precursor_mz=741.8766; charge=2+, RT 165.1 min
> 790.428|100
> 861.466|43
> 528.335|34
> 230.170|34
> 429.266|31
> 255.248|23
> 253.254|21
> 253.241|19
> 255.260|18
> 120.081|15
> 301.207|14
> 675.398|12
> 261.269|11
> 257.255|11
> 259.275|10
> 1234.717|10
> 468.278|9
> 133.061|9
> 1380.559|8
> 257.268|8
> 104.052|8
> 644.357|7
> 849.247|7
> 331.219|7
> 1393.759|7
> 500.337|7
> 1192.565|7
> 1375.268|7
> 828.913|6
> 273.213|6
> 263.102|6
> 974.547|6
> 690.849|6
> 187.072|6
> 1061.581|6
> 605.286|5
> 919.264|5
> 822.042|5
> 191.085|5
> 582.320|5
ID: [+229.1629]-AQVFDALSSMAN
Estimated probability: 99%
Modifications: a TMT 6/10/11-plex tag on the N-terminus
Chemical formula: C61[13C]4H104N15[15N]O21S
Error: -0.0 ppm
Share of listed intensity explained: 59%
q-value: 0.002
Protein match: NAD(P) transhydrogenase, mitochondrial (MGAL_10B079845, A0A8B6HSX3)
Position in protein: 175-186
Protein's organism: Mytilus galloprovincialis
Termini: one end was not made by the enzyme
Order not fixed by the main ion series: S9-A11
Explained peaks:
> 790.428|100 "b5"
> 861.466|43 "b6"
> 528.335|34 "b3"
> 230.170|34 "intact tag"
> 429.266|31 "b2"
> 255.248|23 "none"
> 253.254|21 "none"
> 253.241|19 "none"
> 255.260|18 "none"
> 120.081|15 "immonium F"
> 301.207|14 "b1"
> 675.398|12 "b4"
> 261.269|11 "none"
> 257.255|11 "none"
> 259.275|10 "none"
> 1234.717|10 "none"
> 468.278|9 "none"
> 133.061|9 "y1"
> 1380.559|8 "none"
> 257.268|8 "none"
> 104.052|8 "immonium M"
> 644.357|7 "none"
> 849.247|7 "none"
> 331.219|7 "none"
> 1393.759|7 "none"
> 500.337|7 "a3"
> 1192.565|7 "none"
> 1375.268|7 "none"
> 828.913|6 "none"
> 273.213|6 "a1"
> 263.102|6 "int FD"
> 974.547|6 "b7"
> 690.849|6 "none"
> 187.072|6 "y2-NH3"
> 1061.581|6 "b8"
> 605.286|5 "none"
> 919.264|5 "none"
> 822.042|5 "none"
> 191.085|5 "none"
> 582.320|5 "none"

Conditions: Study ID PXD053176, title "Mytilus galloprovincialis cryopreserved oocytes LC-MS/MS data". The sample derives from Mytilus galloprovincialis. Conditions of this sample: material: oocytes; multiplexed conditions: seawater control, DMSO 1.5 M, ethylene glycol 1.5 M, each cryoprotectant with flash freezing or monitored slow freezing; fraction: 6. The digest was prepared with trypsin. Note that the instrument was LTQ Orbitrap Elite.